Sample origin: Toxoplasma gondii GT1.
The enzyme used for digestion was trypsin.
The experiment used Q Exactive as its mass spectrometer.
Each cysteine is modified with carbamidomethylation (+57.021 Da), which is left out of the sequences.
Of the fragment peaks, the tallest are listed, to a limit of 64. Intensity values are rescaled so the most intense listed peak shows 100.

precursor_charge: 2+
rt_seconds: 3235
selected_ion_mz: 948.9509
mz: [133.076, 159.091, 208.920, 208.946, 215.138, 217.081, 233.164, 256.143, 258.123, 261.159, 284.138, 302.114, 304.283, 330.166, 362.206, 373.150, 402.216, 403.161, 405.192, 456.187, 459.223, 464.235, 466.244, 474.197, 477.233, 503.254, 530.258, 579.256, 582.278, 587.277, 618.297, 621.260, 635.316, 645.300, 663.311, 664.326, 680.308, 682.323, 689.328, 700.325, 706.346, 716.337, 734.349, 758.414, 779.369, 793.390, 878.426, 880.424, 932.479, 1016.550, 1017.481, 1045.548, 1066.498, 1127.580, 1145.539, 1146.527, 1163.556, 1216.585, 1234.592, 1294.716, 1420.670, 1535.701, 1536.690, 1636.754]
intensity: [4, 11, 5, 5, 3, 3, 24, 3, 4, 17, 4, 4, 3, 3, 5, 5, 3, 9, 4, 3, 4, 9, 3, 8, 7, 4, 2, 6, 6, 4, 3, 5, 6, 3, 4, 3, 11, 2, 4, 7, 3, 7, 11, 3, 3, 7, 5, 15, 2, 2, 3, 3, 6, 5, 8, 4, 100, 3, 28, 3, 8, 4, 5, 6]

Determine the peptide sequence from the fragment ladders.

At charge 2+, a precursor m/z of 948.9509 gives a neutral mass of 1895.887 Da.

We read the y series from the C-terminus, starting from water plus a proton (19.018):
y? 464.235: +445.217 = a gap, left open
y? 579.256: +115.021 = D
y? 680.308: +101.052 = T
y? 793.390: +113.082 = L/I
y? 880.424: +87.034 = S
y? 1066.498: +186.074 = W
y? 1163.556: +97.058 = P
y? 1234.592: +71.036 = A
y? 1420.670: +186.078 = W
y? 1535.701: +115.031 = D
y? 1636.754: +101.053 = T
Interval from the last y ion to the full peptide (MH+): 260.14 = a gap that fits F + L/I (order open)

b ions read from the N-terminal end; the starting point is a proton (1.007):
b2 261.159: +260.152 = a gap that fits F + L/I (order open)
b3 362.206: +101.047 = T
b4 477.233: +115.027 = D
b5 663.311: +186.078 = W
b6 734.349: +71.038 = A
b8 1017.481: +283.132 = a gap that fits P + W (order open)

That gives [gap 260.152]TDWAPWSLTD[gap 445.217]; these steps do not settle the rest. Each L may be isoleucine.

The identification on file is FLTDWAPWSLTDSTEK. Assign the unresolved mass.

260.152: FL, 260.152 by calculation
445.217: STEK, 445.217 by calculation
Calculated mass 1895.894 Da; observed 1895.887 Da.

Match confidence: 99%
Labelled peaks:
1163.56,y_10
1234.59,y_11
233.16,a_2
261.16,b_2
880.42,y_8
680.31,y_6
159.09,Imm-W
734.35,b_6
403.16,int. TDW
464.24,y_4
474.20,int. TDWA
1145.54,y_10-H2O
1420.67,y_12
700.33,int. PWSLTD
477.23,b_4
716.34,b_6-H2O
793.39,y_7
1636.75,y_14
1066.50,y_9
635.32,a_5
579.26,y_5
582.28,y_10^2
373.15,int. DWA
362.21,b_3
663.31,b_5
1535.70,y_13
284.14,int. PW
258.12,int. WA
1146.53,y_10-NH3
459.22,b_4-H2O
302.11,int. DW
215.14,int. LT
1017.48,b_8
330.17,int. LTD
1216.59,y_11-H2O
217.08,int. TD
256.14,int. PW-CO
645.30,b_5-H2O